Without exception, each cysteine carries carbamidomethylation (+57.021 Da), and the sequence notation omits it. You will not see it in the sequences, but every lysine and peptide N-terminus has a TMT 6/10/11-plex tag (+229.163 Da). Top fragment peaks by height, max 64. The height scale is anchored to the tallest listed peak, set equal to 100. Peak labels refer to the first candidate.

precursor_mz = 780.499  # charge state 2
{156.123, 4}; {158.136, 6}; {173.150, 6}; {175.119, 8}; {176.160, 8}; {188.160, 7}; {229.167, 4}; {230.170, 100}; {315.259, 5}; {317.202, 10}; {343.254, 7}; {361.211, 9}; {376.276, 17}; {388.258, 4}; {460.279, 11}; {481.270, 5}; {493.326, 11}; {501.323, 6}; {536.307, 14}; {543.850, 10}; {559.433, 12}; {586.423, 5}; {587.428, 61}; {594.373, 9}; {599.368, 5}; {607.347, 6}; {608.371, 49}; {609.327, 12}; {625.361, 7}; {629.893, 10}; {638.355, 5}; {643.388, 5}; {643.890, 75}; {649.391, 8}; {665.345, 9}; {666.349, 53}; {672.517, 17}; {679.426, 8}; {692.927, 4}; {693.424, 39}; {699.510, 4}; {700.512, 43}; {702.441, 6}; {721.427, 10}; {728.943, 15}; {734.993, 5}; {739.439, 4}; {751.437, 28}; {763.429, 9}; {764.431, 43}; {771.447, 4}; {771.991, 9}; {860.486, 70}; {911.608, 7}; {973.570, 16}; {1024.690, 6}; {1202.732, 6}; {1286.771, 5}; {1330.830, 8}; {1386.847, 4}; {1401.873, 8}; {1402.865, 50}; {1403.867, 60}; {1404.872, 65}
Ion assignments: whole tag 230.170, y1 376.276, y2 536.307, a1 559.433, b1 587.428, y3 649.391, a2 672.517, b2 700.512, y4 763.429, prec-NH3++ 771.991, y5 860.486, b4 911.608, y6 973.570, b5 1024.690
Candidate peptides:
1. KIPNLCK | 99%
Formula: C62[13C]12H129N14[15N]3O16S | Monoisotopic mass: 1558.9838 Da | Explained intensity: 34% | Bond coverage: 6 of 6 | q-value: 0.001 | Stretches of unproven order: none

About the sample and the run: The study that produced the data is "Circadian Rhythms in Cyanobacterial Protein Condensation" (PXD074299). Sampled organism(s): Synechococcus elongatus PCC 7942 = FACHB-805. Sample conditions: strain: PCC 7942; time: dusk; extract: soluble supernatant fraction. Cleaved with trypsin. Mass spectrometer Orbitrap Fusion Lumos, fragmentation HCD.